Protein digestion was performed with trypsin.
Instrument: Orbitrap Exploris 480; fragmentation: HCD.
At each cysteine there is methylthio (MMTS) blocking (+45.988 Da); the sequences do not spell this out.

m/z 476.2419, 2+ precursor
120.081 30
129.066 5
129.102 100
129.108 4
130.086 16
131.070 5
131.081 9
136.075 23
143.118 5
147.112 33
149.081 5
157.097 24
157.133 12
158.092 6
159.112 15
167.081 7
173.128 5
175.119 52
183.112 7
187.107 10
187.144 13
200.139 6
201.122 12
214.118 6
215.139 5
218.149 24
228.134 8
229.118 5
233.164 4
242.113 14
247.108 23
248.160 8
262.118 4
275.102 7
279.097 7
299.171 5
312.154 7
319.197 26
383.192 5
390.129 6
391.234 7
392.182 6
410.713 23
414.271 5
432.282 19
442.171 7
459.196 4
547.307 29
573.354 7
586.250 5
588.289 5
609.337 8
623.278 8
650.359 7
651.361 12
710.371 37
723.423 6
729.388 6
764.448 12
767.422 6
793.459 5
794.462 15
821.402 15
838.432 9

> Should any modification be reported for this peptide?
Yes, the peptide bears acetylation on the N-terminus.

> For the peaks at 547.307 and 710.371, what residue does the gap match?
Observed difference: 163.064. Matching residue: tyrosine (Y). Residue mass: 163.063.

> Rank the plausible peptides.
[Acetyl]-AQYDLTAK
Reliability: 0.99

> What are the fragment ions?
m/z 129.102: y1-H2O
m/z 130.086: y1-NH3
m/z 136.075: immonium Y
m/z 147.112: y1
m/z 200.139: y2-H2O
m/z 201.122: y2-NH3
m/z 214.118: a2
m/z 218.149: y2
m/z 242.113: b2
m/z 319.197: y3
m/z 392.182: internal YDL
m/z 410.713: y7-H2O 2+
m/z 414.271: y4-H2O
m/z 432.282: y4
m/z 547.307: y5
m/z 710.371: y6
m/z 821.402: y7-NH3
m/z 838.432: y7

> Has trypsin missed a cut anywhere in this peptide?
No missed sites.

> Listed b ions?
b2.